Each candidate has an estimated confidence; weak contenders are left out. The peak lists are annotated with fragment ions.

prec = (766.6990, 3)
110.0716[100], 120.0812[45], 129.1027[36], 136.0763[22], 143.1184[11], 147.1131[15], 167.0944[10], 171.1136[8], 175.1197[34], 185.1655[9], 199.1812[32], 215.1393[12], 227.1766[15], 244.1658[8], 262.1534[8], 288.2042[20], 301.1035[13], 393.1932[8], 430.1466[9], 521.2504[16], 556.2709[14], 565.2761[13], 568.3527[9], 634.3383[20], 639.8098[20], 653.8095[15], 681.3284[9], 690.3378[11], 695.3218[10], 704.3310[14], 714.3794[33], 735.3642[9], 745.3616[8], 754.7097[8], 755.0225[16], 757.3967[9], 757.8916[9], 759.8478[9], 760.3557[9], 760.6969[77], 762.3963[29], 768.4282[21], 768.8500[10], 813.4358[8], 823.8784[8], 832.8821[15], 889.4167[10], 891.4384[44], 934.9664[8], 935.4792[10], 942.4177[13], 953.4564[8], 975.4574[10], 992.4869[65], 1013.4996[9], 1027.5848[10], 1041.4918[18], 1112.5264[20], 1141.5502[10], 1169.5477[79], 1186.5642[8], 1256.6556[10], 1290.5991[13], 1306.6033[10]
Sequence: no reliable match

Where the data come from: The sample derives from Homo sapiens. Sample conditions: material: integrin adhesion complexes from keratinocytes; time: 72 h culture; extract: DTBP-crosslinked integrin adhesion complex isolation, in-gel trypsin digestion. Digestion was done with trypsin. Which instrument? Q Exactive HF.